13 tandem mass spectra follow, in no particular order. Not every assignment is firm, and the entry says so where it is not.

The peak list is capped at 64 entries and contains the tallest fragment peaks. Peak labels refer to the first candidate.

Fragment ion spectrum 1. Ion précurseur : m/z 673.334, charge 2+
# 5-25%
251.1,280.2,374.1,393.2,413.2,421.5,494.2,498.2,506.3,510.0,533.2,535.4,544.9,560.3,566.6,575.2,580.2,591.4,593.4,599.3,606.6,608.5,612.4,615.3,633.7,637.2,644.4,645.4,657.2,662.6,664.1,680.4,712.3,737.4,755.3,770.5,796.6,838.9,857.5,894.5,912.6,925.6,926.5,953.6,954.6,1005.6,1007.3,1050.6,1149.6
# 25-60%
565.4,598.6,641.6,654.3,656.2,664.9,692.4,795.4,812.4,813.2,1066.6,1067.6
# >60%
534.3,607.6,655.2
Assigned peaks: no assignments
Sequences that fit: none found

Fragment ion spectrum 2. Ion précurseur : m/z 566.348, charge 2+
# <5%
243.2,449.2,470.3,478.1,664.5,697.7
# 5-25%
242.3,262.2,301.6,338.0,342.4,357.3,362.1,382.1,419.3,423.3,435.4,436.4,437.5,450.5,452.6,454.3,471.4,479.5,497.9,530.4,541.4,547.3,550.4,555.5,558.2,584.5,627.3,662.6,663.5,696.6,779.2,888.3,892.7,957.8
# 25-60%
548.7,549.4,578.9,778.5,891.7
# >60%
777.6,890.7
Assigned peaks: 436.4 y4, 549.4 y5, 662.6 y6, 777.6 y7, 890.7 y8, 242.3 b2, 470.3 b4, 696.6 b6, 957.8 b9, 479.5 b9++, 419.3 y4-NH3, 555.5 a5, 437.5 y4 M+1, 550.4 y5 M+1, 697.7 b6 M+1, 778.5 y7 M+1, 891.7 y8 M+1
Sequences that fit:
- LKIDLIGGFR - probable

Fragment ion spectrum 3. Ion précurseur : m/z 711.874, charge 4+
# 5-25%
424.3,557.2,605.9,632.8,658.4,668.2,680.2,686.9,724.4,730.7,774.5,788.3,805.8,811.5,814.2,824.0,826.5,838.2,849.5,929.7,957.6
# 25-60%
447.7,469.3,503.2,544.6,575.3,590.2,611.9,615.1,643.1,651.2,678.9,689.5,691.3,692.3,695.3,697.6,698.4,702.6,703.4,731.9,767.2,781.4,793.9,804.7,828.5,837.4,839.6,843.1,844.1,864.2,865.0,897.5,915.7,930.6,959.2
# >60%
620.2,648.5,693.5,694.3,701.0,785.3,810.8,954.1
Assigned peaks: no assignments
Sequences that fit: unidentified

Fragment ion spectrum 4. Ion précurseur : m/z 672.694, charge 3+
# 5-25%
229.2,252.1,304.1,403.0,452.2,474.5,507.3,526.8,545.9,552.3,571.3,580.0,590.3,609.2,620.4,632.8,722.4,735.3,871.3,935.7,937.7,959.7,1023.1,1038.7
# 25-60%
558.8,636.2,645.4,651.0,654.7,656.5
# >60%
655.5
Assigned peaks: no assignments
Sequences that fit: none found

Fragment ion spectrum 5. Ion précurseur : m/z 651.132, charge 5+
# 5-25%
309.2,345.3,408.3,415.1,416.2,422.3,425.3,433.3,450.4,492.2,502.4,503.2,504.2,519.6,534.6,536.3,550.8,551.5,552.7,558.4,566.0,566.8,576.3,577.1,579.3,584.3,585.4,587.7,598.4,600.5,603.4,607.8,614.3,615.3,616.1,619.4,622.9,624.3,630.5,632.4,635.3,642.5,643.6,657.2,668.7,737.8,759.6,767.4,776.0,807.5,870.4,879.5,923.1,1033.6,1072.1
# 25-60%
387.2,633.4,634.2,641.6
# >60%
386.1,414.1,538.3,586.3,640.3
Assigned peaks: no assignments
Sequences that fit: no peptide assigned

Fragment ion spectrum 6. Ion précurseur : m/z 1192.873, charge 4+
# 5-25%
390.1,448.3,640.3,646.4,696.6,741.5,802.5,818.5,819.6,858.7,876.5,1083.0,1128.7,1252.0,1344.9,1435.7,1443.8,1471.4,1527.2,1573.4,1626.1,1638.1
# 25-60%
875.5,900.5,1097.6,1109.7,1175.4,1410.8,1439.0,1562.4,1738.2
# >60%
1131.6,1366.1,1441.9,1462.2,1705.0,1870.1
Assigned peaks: no assignments
Sequences that fit: unknown

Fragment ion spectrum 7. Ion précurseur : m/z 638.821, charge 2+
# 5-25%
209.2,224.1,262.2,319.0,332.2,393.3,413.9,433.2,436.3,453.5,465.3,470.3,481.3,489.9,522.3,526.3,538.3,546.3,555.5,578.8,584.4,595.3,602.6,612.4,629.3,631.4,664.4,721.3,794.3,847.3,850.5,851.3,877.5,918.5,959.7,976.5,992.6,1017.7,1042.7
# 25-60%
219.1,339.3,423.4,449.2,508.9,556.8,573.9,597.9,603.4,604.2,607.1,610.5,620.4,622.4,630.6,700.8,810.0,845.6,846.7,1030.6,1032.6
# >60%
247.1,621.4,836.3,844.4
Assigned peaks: 584.4 y6, 844.4 y8, 1030.6 y10, 247.1 b2, 433.2 b4, 847.3 b8, 219.1 a2
Sequences that fit:
- FVADPYGPPGTR - outside chance

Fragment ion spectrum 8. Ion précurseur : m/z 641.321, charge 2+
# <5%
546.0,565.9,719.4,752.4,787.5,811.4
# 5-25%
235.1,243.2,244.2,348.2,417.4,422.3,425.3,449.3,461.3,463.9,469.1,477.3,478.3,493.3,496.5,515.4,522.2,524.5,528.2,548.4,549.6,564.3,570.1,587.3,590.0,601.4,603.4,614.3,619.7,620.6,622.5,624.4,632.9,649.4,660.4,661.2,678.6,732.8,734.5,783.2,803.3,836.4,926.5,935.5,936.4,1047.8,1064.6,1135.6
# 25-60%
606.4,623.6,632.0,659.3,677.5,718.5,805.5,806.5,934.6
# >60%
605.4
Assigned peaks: 718.5 y7, 805.5 y8, 934.6 y9, 524.5 y10++, 235.1 b2, 348.2 b3, 477.3 b4, 564.3 b5, 1135.6 b11, 787.5 y8-H2O, 603.4 b6-H2O, 449.3 a4, 719.4 y7 M+1, 806.5 y8 M+1, 935.5 y9 M+1
Sequences that fit:
- FSLESGKEEAGK - probable

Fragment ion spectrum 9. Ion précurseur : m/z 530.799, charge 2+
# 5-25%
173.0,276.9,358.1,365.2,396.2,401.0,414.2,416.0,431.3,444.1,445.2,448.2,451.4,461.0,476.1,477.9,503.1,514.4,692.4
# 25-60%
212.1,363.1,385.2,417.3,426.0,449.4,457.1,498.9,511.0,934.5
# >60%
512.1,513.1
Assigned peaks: no assignments
Sequences that fit: unknown

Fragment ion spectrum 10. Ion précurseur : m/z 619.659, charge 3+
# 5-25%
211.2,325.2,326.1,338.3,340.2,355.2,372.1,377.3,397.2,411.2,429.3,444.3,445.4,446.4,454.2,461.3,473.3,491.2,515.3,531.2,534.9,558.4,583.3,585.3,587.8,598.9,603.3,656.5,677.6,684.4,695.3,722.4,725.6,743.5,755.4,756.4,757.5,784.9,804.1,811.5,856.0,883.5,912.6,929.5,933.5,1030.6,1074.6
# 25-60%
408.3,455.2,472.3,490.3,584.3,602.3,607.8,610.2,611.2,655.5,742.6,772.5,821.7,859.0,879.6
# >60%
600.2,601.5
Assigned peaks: 445.4 y4, 655.5 y6, 742.6 y7, 515.3 y10++, 684.4 b6, 929.5 b9, 856.0 b17++, 811.5 b8-NH3, 558.4 y5 or b11++, 656.5 y6 M+1
Sequences that fit:
- TDEIKPSGTGESPLANIK - probable

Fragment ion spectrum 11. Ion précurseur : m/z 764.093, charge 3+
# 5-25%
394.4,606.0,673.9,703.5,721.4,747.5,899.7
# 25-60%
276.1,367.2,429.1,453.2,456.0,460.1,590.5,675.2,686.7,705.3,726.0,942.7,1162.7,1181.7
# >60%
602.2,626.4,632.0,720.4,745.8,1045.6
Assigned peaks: no assignments
Sequences that fit: no reliable match

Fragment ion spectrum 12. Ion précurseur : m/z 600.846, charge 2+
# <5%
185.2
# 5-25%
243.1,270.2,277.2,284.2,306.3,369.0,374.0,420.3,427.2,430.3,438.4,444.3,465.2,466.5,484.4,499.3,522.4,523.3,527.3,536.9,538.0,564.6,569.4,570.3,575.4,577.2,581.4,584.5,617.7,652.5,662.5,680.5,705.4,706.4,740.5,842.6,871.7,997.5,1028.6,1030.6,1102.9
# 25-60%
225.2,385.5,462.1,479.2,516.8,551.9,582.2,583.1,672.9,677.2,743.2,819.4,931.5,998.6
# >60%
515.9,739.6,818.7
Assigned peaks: no assignments
Sequences that fit: no confident match

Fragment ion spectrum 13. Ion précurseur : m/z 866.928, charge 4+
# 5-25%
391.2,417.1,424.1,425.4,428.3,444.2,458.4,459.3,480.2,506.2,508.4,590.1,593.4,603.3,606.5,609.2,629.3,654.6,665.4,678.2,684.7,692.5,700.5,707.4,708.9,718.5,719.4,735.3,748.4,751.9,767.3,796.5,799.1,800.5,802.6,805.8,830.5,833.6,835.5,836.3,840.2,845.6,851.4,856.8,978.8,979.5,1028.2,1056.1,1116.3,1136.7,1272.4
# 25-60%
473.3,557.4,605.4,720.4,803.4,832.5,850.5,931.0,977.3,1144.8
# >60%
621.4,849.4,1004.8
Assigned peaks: no assignments
Sequences that fit: no confident match

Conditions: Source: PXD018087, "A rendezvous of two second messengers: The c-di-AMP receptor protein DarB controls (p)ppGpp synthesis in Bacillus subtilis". Origin (species): Bacillus subtilis subsp. subtilis str. 168. Recorded for this sample: strain: 168; material: affinity pull-down eluate; extract: SDS-PAGE gel band, in-gel trypsin digest. Digested with trypsin. Peptides were fragmented with CID. MS2 resolution: low (0.5 m/z tolerance).